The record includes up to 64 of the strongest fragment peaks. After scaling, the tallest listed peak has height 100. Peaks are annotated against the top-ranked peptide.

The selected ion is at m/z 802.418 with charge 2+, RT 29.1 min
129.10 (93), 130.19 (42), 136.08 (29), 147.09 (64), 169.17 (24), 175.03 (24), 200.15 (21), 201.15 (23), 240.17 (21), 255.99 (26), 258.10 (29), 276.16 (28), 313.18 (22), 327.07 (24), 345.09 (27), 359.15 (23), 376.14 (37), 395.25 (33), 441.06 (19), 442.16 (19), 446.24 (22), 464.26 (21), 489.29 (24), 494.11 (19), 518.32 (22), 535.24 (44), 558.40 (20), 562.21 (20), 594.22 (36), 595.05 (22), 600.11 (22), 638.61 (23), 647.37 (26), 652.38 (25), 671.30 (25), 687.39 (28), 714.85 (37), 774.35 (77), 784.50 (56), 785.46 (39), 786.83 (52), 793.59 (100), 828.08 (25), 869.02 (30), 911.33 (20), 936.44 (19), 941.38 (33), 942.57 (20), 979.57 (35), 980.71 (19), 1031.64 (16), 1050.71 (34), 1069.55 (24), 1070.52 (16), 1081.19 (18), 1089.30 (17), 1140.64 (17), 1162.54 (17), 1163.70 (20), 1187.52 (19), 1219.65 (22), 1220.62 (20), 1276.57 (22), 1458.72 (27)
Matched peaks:
147.09: y1 +K
276.16: y2 +E
464.26: y4 +ST
535.24: y5 +A
941.38: b8
1069.55: b9 +Q
1140.64: b10 +A
129.10: y1-H2O
258.10: y2-H2O
359.15: y3-H2O
446.24: y4-H2O
558.40: y10-H2O^2+
687.39: a6
793.59: parent-H2O^2+
942.57: b8 iso1
1070.52: b9 iso1
Putative IDs:
  SNIREDLIQASTEK 99%
Mods: none
Molecular formula: C66H114N20O26
Calculated mass: 1602.8213 Da
Intensity explained: 31%
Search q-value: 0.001
Order taken from the database: S1-I8, S11-T12

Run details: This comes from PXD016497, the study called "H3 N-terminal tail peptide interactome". Derived from Xenopus laevis. Cleaved with trypsin. MS2 spectra: HCD, acquired on Orbitrap Fusion. The fragment scans are low resolution (about ±0.5 m/z).